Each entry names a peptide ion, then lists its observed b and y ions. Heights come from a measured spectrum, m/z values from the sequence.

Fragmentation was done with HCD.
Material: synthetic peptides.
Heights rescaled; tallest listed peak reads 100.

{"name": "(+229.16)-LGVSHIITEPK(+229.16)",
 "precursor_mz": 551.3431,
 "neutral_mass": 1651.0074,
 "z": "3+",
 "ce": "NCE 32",
 "peak_mz": [237.168, 362.221, 376.276, 400.276, 418.763, 473.328, 475.305, 499.344, 525.829, 586.376, 590.350, 602.371, 703.419, 723.435, 816.503, 836.519, 929.587],
 "y": [4, 100, 8, 1, 44, 88, 13, 6, 5, 35, 5, 12, 45, 35, 34, 5, 4],
 "annotation": ["y(2) 2+", "b(5) 2+", "y(1)", "b(2)", "b(6) 2+", "y(2)", "b(7) 2+", "b(3)", "b(8) 2+", "b(4)", "b(9) 2+", "y(3)", "y(4)", "b(5)", "y(5)", "b(6)", "y(6)"]}

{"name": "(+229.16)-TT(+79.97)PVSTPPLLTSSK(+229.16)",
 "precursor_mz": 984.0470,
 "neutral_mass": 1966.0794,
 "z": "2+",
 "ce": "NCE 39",
 "peak_mz": [331.218, 376.276, 463.308, 512.232, 536.334, 550.340, 651.387, 708.353, 728.435, 764.472, 877.556, 974.608, 1071.661, 1172.709, 1259.741, 1455.862],
 "y": [36, 52, 34, 22, 11, 42, 45, 5, 3, 22, 6, 24, 100, 9, 10, 15],
 "annotation": ["b(1)", "y(1)", "y(2)", "b(2)", "y(8) 2+", "y(3)", "y(4)", "b(4)", "y(12) 2+", "y(5)", "y(6)", "y(7)", "y(8)", "y(9)", "y(10)", "y(12)"]}

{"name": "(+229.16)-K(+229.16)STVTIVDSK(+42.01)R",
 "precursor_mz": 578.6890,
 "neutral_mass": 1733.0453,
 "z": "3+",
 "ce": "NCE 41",
 "peak_mz": [175.119, 294.218, 337.734, 345.224, 388.258, 432.257, 437.792, 488.316, 544.858, 547.283, 587.428, 594.392, 646.352, 651.905, 674.460, 695.421, 759.436, 775.508, 780.474, 860.484, 874.576, 959.552, 975.624, 1060.600, 1088.708, 1147.632, 1302.803],
 "y": [55, 8, 12, 6, 54, 100, 33, 78, 30, 16, 4, 10, 19, 32, 2, 4, 12, 5, 4, 16, 3, 6, 6, 4, 2, 10, 1],
 "annotation": ["y(1)", "b(1) 2+", "b(2) 2+", "y(2)", "b(3) 2+", "y(3)", "b(4) 2+", "b(5) 2+", "b(6) 2+", "y(4)", "b(1)", "b(7) 2+", "y(5)", "b(8) 2+", "b(2)", "b(9) 2+", "y(6)", "b(3)", "b(10) 2+", "y(7)", "b(4)", "y(8)", "b(5)", "y(9)", "b(6)", "y(10)", "b(8)"]}

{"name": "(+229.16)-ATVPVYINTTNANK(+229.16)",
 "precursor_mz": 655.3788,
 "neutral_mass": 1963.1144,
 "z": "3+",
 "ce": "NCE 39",
 "peak_mz": [301.207, 376.276, 402.255, 490.319, 501.323, 561.356, 598.376, 675.399, 697.445, 776.446, 860.508, 877.494, 973.592, 991.537, 1087.635],
 "y": [11, 56, 25, 37, 92, 28, 6, 31, 100, 19, 65, 7, 13, 12, 7],
 "annotation": ["b(1)", "y(1)", "b(2)", "y(2)", "b(3)", "y(3)", "b(4)", "y(4)", "b(5)", "y(5)", "b(6)", "y(6)", "b(7)", "y(7)", "b(8)"]}

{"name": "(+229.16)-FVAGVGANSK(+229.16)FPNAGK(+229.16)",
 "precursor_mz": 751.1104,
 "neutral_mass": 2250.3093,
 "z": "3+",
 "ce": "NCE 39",
 "peak_mz": [358.219, 376.276, 377.239, 431.753, 433.297, 476.307, 504.334, 547.344, 604.366, 610.382, 618.377, 653.898, 695.416, 703.434, 710.919, 715.430, 746.438, 760.456, 768.951, 774.949, 817.477, 824.483, 831.493, 852.994, 862.498, 874.498, 888.512, 910.017, 938.046, 938.528, 945.536, 1032.568, 1219.756, 1389.825],
 "y": [4, 16, 81, 1, 29, 50, 22, 29, 32, 6, 13, 9, 34, 23, 7, 100, 7, 11, 21, 14, 1, 4, 6, 11, 22, 5, 15, 2, 11, 9, 7, 4, 1, 1],
 "annotation": ["y(5) 2+", "y(1)", "b(1)", "y(6) 2+", "y(2)", "b(2)", "y(3)", "b(3)", "b(4)", "y(7) 2+", "y(4)", "y(8) 2+", "b(10) 2+", "b(5)", "y(9) 2+", "y(5)", "y(10) 2+", "b(6)", "b(11) 2+", "y(11) 2+", "b(12) 2+", "y(12) 2+", "b(7)", "y(13) 2+", "y(6)", "b(13) 2+", "y(14) 2+", "b(14) 2+", "y(15) 2+", "b(15) 2+", "b(8)", "b(9)", "y(7)", "b(10)"]}

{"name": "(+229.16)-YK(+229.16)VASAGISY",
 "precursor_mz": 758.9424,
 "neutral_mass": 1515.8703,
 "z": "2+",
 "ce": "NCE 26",
 "peak_mz": [182.081, 269.113, 393.234, 504.318, 539.837, 568.347, 597.288, 624.889, 668.405, 849.560, 920.597, 1007.629, 1078.666, 1124.651, 1135.688, 1248.772],
 "y": [2, 8, 2, 8, 14, 57, 1, 100, 67, 4, 5, 3, 3, 3, 8, 7],
 "annotation": ["y(1)", "y(2)", "b(1)", "b(5) 2+", "b(6) 2+", "b(7) 2+", "y(6)", "b(8) 2+", "b(9) 2+", "b(3)", "b(4)", "b(5)", "b(6)", "y(9)", "b(7)", "b(8)"]}

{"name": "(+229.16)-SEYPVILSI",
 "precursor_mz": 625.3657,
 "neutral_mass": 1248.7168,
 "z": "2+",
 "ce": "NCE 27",
 "peak_mz": [132.102, 219.134, 332.218, 445.302, 446.245, 609.308, 706.361, 805.429, 918.513, 1031.597],
 "y": [5, 52, 13, 3, 4, 20, 1, 100, 97, 29],
 "annotation": ["y(1)", "y(2)", "y(3)", "y(4)", "b(2)", "b(3)", "b(4)", "b(5)", "b(6)", "b(7)"]}

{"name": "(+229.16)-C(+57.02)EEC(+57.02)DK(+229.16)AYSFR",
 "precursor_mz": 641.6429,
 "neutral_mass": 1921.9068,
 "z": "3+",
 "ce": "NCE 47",
 "peak_mz": [175.119, 322.187, 390.201, 409.219, 500.793, 519.243, 572.283, 640.804, 643.320, 648.286, 676.323, 808.317, 923.344],
 "y": [100, 22, 46, 23, 23, 44, 18, 34, 19, 41, 10, 7, 51],
 "annotation": ["y(1)", "y(2)", "b(1)", "y(3)", "y(6) 2+", "b(2)", "y(4)", "b(6) 2+", "y(5)", "b(3)", "b(7) 2+", "b(4)", "b(5)"]}

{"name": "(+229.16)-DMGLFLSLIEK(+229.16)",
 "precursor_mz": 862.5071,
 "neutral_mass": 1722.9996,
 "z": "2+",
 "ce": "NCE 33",
 "peak_mz": [345.197, 376.276, 476.238, 505.318, 533.259, 646.343, 731.486, 793.412, 818.518, 906.496, 931.603, 993.528, 1078.671, 1106.612, 1219.696, 1248.776, 1348.738],
 "y": [58, 100, 35, 56, 29, 49, 65, 56, 52, 40, 36, 36, 27, 19, 10, 13, 12],
 "annotation": ["b(1)", "y(1)", "b(2)", "y(2)", "b(3)", "b(4)", "y(4)", "b(5)", "y(5)", "b(6)", "y(6)", "b(7)", "y(7)", "b(8)", "b(9)", "y(9)", "b(10)"]}

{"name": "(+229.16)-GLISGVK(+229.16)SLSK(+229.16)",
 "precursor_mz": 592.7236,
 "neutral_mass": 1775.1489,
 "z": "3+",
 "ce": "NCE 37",
 "peak_mz": [287.192, 376.276, 400.276, 463.308, 510.845, 513.360, 557.373, 560.379, 576.392, 588.889, 600.392, 600.889, 632.405, 657.431, 663.424, 688.948, 700.948, 745.490, 756.482, 1020.682, 1200.772, 1263.804],
 "y": [50, 40, 85, 57, 53, 57, 90, 14, 26, 38, 29, 42, 100, 74, 74, 76, 26, 42, 32, 19, 3, 14],
 "annotation": ["b(1)", "y(1)", "b(2)", "y(2)", "y(5) 2+", "b(3)", "b(7) 2+", "y(6) 2+", "y(3)", "y(7) 2+", "b(4)", "b(8) 2+", "y(8) 2+", "b(9) 2+", "y(4)", "y(9) 2+", "b(10) 2+", "y(10) 2+", "b(6)", "y(5)", "b(8)", "y(8)"]}

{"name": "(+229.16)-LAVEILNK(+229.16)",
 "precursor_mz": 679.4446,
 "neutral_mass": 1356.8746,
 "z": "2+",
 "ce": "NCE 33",
 "peak_mz": [343.254, 376.276, 414.291, 490.319, 513.360, 603.403, 642.402, 716.487, 755.486, 845.529, 868.570, 944.598, 982.613, 1015.635],
 "y": [100, 40, 85, 53, 55, 50, 62, 34, 34, 32, 21, 23, 8, 36],
 "annotation": ["b(1)", "y(1)", "b(2)", "y(2)", "b(3)", "y(3)", "b(4)", "y(4)", "b(5)", "y(5)", "b(6)", "y(6)", "b(7)", "y(7)"]}

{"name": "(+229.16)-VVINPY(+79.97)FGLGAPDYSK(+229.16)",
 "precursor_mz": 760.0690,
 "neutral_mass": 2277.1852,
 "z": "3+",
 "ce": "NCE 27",
 "peak_mz": [329.239, 376.276, 419.729, 428.307, 455.248, 463.308, 483.758, 540.300, 541.391, 568.811, 626.371, 642.345, 655.434, 741.398, 812.387, 838.451, 909.488, 966.509, 995.516, 1079.593, 1136.615, 1142.585, 1199.606, 1283.683, 1312.690, 1369.712, 1440.749],
 "y": [1, 9, 100, 3, 10, 17, 1, 2, 12, 3, 18, 4, 57, 9, 4, 94, 7, 20, 14, 1, 5, 6, 17, 3, 5, 3, 16],
 "annotation": ["b(1)", "y(1)", "y(5) 2+", "b(2)", "y(6) 2+", "y(2)", "y(7) 2+", "y(8) 2+", "b(3)", "y(9) 2+", "y(3)", "y(10) 2+", "b(4)", "y(4)", "y(12) 2+", "y(5)", "y(6)", "y(7)", "b(6)", "y(8)", "y(9)", "b(7)", "b(8)", "y(10)", "b(9)", "b(10)", "b(11)"]}

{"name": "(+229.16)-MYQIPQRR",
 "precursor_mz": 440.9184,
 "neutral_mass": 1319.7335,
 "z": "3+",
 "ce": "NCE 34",
 "peak_mz": [166.114, 175.119, 230.143, 278.669, 331.220, 335.211, 361.211, 399.241, 459.279, 480.772, 524.274, 556.331, 573.818, 652.333, 669.415, 765.417],
 "y": [3, 73, 1, 55, 4, 8, 42, 8, 7, 26, 80, 57, 16, 100, 3, 15],
 "annotation": ["y(2) 2+", "y(1)", "y(3) 2+", "y(4) 2+", "y(2)", "y(5) 2+", "b(1)", "y(6) 2+", "y(3)", "y(7) 2+", "b(2)", "y(4)", "b(7) 2+", "b(3)", "y(5)", "b(4)"]}

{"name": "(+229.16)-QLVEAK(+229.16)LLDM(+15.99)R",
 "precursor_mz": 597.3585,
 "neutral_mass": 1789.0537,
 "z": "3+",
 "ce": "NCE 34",
 "peak_mz": [175.119, 322.154, 358.229, 471.313, 546.326, 564.363, 620.905, 660.381, 677.447, 699.424, 716.923, 734.961, 808.478],
 "y": [4, 42, 6, 3, 4, 9, 6, 1, 6, 3, 2, 100, 2],
 "annotation": ["y(1)", "y(2)", "b(1)", "b(2)", "y(7) 2+", "b(6) 2+", "b(7) 2+", "y(9) 2+", "b(8) 2+", "b(4)", "y(10) 2+", "b(9) 2+", "b(10) 2+"]}